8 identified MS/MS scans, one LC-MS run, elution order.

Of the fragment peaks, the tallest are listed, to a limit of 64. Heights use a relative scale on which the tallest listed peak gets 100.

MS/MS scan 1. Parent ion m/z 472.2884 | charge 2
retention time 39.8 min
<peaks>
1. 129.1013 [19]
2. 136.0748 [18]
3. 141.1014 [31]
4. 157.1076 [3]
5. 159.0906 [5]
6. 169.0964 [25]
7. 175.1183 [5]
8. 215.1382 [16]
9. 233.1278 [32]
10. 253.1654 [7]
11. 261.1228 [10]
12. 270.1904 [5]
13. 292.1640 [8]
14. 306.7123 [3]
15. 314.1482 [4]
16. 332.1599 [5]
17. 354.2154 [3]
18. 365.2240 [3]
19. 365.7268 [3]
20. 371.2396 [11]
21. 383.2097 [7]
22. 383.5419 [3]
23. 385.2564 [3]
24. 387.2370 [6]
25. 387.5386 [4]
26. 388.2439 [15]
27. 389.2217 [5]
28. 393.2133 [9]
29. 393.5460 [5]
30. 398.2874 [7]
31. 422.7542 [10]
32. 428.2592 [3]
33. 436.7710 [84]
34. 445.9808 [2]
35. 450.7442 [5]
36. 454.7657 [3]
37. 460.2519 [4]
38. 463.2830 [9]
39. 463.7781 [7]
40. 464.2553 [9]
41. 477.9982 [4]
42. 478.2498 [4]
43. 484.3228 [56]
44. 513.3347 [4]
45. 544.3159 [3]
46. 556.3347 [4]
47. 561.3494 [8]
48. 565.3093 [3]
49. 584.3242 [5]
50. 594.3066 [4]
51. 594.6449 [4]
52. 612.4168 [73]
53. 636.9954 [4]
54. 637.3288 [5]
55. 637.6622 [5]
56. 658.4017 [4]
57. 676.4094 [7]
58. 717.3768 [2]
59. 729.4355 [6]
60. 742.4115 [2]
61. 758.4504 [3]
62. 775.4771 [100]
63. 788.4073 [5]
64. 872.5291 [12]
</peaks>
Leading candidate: APYKLRPV (prob. 0.99)
Annotated peaks:
* 136.0748 = imm. Y
* 141.1014 = a2
* 169.0964 = b2
* 215.1382 = y2
* 233.1278 = int PY-CO
* 261.1228 = int PY
* 270.1904 = int LR
* 292.1640 = int YK
* 306.7123 = y5²⁺
* 314.1482 = b3-H2O
* 332.1599 = b3
* 354.2154 = y3-NH3
* 365.2240 = b6²⁺
* 371.2396 = y3
* 388.2439 = y6²⁺
* 398.2874 = int KLR
* 428.2592 = y7-NH3²⁺
* 436.7710 = y7²⁺
* 460.2519 = b4
* 463.2830 = precursor-H2O²⁺
* 463.7781 = precursor-NH3²⁺
* 484.3228 = y4
* 561.3494 = int YKLR
* 612.4168 = y5
* 658.4017 = int PYKLR
* 729.4355 = b6
* 758.4504 = y6-NH3
* 775.4771 = y6
* 872.5291 = y7

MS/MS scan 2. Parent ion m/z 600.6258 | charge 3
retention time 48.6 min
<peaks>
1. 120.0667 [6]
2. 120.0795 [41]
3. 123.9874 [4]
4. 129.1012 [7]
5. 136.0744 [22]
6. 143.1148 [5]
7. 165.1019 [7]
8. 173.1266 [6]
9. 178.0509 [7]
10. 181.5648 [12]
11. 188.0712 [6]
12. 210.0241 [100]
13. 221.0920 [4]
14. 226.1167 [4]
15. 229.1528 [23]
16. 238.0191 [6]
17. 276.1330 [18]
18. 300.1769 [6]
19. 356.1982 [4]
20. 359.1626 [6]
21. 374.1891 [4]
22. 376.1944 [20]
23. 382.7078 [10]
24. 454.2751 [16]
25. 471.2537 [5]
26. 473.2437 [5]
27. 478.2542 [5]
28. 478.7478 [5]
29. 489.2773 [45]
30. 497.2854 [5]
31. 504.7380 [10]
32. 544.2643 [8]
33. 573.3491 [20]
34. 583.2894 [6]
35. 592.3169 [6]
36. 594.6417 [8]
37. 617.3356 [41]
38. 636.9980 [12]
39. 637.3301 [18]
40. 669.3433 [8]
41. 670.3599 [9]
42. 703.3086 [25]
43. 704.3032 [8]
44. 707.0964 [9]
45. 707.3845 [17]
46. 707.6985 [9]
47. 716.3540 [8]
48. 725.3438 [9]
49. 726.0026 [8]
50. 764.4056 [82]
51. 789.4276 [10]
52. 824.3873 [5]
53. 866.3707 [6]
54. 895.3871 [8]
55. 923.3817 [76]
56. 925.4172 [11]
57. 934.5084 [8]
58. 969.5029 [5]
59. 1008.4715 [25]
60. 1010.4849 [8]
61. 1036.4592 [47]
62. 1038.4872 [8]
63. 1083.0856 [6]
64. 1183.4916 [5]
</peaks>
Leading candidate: AGDRSTDYGIFQINSR (prob. 0.90)
Annotated peaks:
* 120.0795 = imm. F
* 136.0744 = imm. Y
* 221.0920 = int YG
* 276.1330 = int FQ
* 359.1626 = y3-NH3
* 374.1891 = y6-NH3²⁺
* 376.1944 = y3
* 382.7078 = y6²⁺
* 489.2773 = y4
* 617.3356 = y5
* 703.3086 = b7
* 764.4056 = y6
* 866.3707 = b8
* 895.3871 = a9
* 923.3817 = b9
* 934.5084 = y8
* 1008.4715 = a10
* 1036.4592 = b10

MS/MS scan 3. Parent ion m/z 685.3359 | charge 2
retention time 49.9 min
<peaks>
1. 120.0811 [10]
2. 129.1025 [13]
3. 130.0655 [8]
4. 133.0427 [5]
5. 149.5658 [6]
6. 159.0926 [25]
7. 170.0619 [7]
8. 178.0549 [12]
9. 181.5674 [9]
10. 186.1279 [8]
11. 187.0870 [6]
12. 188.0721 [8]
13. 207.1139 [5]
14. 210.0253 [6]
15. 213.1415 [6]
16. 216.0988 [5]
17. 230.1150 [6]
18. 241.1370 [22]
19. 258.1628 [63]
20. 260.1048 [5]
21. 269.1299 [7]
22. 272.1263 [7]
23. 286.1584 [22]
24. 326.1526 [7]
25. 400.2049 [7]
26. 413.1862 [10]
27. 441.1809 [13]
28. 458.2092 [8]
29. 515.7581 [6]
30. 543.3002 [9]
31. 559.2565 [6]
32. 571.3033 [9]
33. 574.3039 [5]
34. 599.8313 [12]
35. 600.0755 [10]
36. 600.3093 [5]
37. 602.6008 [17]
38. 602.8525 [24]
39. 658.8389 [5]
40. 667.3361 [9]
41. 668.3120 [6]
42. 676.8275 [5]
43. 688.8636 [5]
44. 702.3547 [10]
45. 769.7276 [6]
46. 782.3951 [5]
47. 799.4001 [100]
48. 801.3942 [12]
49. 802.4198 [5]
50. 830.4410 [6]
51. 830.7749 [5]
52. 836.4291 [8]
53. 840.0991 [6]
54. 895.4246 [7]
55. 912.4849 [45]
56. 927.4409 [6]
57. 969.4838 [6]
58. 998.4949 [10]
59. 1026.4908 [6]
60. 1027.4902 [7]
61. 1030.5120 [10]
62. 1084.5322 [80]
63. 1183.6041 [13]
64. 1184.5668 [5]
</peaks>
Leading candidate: WVGDLPNGRVC[+57.0215]P (prob. 0.99)
Annotated peaks:
* 159.0926 = imm. W
* 258.1628 = a2
* 269.1299 = int PNG
* 272.1263 = int VGD
* 286.1584 = b2
* 400.2049 = y7²⁺
* 458.2092 = b4
* 676.8275 = precursor-NH3²⁺
* 782.3951 = b7
* 799.4001 = y7
* 912.4849 = y8
* 1084.5322 = y10
* 1183.6041 = y11

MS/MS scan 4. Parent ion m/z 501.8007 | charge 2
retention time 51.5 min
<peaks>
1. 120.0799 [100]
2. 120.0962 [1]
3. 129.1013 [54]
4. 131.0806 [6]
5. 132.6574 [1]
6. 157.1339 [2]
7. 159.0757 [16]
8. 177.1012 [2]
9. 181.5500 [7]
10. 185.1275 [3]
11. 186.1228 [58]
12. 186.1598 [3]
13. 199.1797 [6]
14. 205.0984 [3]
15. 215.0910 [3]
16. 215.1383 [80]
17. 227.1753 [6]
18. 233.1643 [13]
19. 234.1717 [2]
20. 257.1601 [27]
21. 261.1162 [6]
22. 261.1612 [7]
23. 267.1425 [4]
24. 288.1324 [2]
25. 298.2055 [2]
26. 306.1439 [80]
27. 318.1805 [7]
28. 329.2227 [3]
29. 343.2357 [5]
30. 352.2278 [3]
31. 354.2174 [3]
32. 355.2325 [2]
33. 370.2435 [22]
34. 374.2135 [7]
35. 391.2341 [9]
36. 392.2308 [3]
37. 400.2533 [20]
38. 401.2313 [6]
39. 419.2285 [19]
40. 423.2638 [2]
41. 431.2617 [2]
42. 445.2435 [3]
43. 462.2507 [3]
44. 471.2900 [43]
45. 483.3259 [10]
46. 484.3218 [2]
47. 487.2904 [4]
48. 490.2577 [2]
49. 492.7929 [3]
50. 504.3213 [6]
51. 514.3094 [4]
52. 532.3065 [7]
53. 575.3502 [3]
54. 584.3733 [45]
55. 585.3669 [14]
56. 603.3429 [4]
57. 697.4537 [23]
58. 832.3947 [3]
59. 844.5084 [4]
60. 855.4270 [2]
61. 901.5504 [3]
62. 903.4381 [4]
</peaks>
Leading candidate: TGFLLAGKPV (prob. 0.99)
Annotated peaks:
* 120.0799 = imm. F
* 131.0806 = a2
* 157.1339 = int LA-CO
* 159.0757 = b2
* 177.1012 = int GF-CO
* 185.1275 = int LA
* 186.1228 = int GK
* 199.1797 = int LL-CO
* 205.0984 = int GF
* 215.1383 = y2
* 227.1753 = int LL
* 257.1601 = int AGK
* 288.1324 = b3-H2O
* 306.1439 = b3
* 318.1805 = int GFL
* 343.2357 = y3
* 355.2325 = int LLAG
* 370.2435 = int LAGK
* 391.2341 = a4
* 400.2533 = y4
* 419.2285 = b4
* 431.2617 = int GFLL
* 471.2900 = y5
* 492.7929 = precursor-H2O²⁺
* 514.3094 = b5-H2O
* 532.3065 = b5
* 575.3502 = a6
* 584.3733 = y6
* 603.3429 = b6
* 697.4537 = y7
* 901.5504 = y9

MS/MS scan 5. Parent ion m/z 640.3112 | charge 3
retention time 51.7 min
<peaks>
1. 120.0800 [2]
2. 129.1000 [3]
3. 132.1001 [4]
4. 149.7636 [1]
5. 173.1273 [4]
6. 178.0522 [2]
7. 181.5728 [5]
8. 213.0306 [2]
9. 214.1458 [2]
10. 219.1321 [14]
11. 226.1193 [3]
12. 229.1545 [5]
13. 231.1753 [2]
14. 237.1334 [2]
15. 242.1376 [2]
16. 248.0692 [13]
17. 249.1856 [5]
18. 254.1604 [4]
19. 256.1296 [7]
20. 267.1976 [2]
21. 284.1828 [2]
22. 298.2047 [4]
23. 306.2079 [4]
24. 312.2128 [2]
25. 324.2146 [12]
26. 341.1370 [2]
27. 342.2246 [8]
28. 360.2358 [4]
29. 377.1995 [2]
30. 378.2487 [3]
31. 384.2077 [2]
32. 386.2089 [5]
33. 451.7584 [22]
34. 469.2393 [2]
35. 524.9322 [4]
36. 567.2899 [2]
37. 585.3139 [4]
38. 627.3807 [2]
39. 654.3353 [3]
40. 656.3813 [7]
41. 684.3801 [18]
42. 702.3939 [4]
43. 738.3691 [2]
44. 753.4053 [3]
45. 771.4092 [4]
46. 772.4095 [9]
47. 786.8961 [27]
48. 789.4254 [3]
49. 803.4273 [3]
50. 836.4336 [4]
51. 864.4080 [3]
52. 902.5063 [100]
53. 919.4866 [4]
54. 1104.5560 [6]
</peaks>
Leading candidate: SC[+57.0215]VPGADKGQFPNLC[+57.0215]RL (prob. 0.90)
Annotated peaks:
* 120.0800 = imm. F
* 132.1001 = y1
* 248.0692 = b2
* 524.9322 = y14³⁺
* 738.3691 = y13²⁺
* 772.4095 = y6
* 786.8961 = y14²⁺
* 836.4336 = y15²⁺
* 919.4866 = y7
* 1104.5560 = y9

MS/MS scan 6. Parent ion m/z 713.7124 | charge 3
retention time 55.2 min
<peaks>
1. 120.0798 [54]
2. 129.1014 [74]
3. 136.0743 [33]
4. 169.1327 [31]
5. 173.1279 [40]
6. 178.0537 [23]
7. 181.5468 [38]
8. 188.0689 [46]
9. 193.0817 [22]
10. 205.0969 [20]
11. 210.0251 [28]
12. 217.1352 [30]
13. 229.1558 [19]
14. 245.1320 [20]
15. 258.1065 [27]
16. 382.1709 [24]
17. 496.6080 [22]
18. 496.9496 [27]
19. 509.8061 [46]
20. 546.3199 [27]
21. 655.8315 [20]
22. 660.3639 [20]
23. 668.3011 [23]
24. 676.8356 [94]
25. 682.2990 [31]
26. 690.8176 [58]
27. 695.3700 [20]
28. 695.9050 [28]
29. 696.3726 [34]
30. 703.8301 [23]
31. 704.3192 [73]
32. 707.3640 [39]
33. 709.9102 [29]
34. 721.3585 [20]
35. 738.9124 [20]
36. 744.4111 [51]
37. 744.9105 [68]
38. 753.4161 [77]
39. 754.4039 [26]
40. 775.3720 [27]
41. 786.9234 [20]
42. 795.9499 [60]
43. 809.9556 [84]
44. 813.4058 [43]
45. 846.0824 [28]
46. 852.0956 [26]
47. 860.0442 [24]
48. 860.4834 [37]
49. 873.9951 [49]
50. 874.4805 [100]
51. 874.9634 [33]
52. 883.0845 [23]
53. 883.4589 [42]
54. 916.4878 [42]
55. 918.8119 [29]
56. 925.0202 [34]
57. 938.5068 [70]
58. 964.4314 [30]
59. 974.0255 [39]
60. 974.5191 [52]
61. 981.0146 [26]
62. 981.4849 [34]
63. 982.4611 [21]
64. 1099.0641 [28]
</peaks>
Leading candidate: HRQLSLPRFPSVSLQEASS (prob. 0.90)
Annotated peaks:
* 120.0798 = imm. F
* 193.0817 = y2
* 660.3639 = b11²⁺
* 704.3192 = y7-NH3
* 709.9102 = b12²⁺
* 744.4111 = b13-H2O²⁺
* 744.9105 = b13-NH3²⁺
* 753.4161 = b13²⁺
* 809.9556 = b14²⁺
* 873.9951 = b15²⁺
* 938.5068 = b16²⁺
* 974.0255 = b17²⁺
* 974.5191 = b17²⁺ M+1

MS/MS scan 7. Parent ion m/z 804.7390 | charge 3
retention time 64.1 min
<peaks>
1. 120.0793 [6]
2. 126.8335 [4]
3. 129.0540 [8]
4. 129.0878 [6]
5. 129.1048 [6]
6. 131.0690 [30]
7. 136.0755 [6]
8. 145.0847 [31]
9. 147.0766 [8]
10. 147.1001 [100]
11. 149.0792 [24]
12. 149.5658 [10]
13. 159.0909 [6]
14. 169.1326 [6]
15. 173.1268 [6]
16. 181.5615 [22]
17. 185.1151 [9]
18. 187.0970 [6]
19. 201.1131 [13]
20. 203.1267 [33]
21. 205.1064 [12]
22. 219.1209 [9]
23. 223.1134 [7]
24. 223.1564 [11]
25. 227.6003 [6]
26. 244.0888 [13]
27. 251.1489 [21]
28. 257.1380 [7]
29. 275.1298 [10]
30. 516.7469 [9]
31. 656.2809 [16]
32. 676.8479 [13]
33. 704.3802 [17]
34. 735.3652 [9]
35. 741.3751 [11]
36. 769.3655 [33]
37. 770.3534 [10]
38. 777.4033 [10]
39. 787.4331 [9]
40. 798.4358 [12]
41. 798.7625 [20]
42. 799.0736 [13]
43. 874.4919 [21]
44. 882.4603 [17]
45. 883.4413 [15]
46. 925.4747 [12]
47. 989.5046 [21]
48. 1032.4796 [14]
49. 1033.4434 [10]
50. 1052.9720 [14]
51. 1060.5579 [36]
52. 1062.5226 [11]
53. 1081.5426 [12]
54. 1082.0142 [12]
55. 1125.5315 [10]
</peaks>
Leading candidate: HLSC[+57.0215]SALLQDNIADAVAC[+57.0215]AKRV (prob. 0.90)
Annotated peaks:
* 223.1564 = a2
* 251.1489 = b2
* 656.2809 = b6
* 676.8479 = b12²⁺
* 704.3802 = y6
* 741.3751 = a7
* 769.3655 = b7
* 799.0736 = precursor-NH3³⁺
* 874.4919 = y8
* 882.4603 = b8
* 989.5046 = y9
* 1060.5579 = y10
* 1081.5426 = y20²⁺
* 1125.5315 = b10

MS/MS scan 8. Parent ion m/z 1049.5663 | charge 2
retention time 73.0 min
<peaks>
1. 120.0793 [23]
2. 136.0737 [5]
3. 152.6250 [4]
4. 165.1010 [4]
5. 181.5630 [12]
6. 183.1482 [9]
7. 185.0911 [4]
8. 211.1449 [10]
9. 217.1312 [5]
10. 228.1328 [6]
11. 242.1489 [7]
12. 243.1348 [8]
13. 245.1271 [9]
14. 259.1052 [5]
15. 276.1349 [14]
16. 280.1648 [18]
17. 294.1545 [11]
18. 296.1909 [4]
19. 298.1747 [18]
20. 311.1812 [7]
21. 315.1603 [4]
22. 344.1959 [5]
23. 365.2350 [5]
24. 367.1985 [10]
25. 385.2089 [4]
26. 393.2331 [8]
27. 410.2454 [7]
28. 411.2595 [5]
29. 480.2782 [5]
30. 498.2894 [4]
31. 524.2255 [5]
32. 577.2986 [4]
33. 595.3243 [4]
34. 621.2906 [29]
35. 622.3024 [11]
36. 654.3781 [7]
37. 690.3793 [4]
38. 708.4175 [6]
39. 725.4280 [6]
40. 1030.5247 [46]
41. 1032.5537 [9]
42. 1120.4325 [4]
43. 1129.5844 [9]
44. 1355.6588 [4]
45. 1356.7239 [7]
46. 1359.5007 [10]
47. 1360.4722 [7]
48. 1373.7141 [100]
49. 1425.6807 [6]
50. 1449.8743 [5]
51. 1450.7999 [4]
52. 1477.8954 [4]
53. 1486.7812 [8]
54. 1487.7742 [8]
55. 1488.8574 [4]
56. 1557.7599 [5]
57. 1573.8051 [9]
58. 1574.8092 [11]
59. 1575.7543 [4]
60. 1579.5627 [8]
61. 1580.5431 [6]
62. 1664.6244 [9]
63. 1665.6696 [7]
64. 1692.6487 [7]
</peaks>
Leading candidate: LNSPLSLPFVPGRVPPSSFS (prob. 0.90)
Annotated peaks:
* 120.0793 = imm. F
* 228.1328 = b2
* 280.1648 = int SPL-H2O
* 298.1747 = int SPL
* 311.1812 = int PGR
* 315.1603 = b3
* 344.1959 = int PFV
* 410.2454 = int VPGR
* 411.2595 = int PLSL
* 524.2255 = y5
* 621.2906 = y6
* 725.4280 = b7
* 1030.5247 = y10
* 1129.5844 = y11
* 1373.7141 = y13
* 1486.7812 = y14
* 1487.7742 = y14 M+1
* 1573.8051 = y15
* 1574.8092 = y15 M+1

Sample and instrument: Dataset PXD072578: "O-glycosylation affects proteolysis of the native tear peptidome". Taxonomy: Homo sapiens. Conditions of this sample: material: tear fluid; extract: endogenous peptides (10 kDa filtrate). Which protease was used? None; the peptides were measured undigested. Instrument: Orbitrap Eclipse (fragmentation by HCD).